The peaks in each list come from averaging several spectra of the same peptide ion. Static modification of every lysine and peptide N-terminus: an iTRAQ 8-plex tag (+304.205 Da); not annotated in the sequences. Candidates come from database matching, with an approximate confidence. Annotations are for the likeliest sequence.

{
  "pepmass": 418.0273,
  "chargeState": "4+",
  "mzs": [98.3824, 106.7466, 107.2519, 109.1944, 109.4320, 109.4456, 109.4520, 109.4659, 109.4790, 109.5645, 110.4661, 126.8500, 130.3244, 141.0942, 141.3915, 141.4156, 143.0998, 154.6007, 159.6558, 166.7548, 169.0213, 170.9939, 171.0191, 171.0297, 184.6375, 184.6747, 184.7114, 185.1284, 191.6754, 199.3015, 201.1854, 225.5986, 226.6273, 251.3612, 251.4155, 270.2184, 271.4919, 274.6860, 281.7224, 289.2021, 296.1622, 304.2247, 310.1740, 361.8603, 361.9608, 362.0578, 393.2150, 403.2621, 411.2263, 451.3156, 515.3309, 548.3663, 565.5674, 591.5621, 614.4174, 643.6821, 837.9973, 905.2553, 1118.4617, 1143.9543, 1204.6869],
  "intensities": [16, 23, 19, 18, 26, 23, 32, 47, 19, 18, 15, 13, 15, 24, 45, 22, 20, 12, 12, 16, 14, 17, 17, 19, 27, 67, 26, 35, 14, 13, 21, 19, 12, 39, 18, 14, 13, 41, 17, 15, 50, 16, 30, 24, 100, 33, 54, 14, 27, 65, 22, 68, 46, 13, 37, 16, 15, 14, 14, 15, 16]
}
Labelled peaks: 451.3156 -> y1 +K; 548.3663 -> y2 +P; 274.6860 -> y2 2+; 614.4174 -> b3 +LPV
Ranking: {"LPVPPVTIPK": "strong"}
Modified residues: only the fixed ones; Elemental formula: C66[13C]14H137N17[15N]2O18; Intensity explained: 13%; Bonds covered: 3 of 9

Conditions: This sample is of Arabidopsis thaliana origin. Tandem mass spectra were obtained by HCD.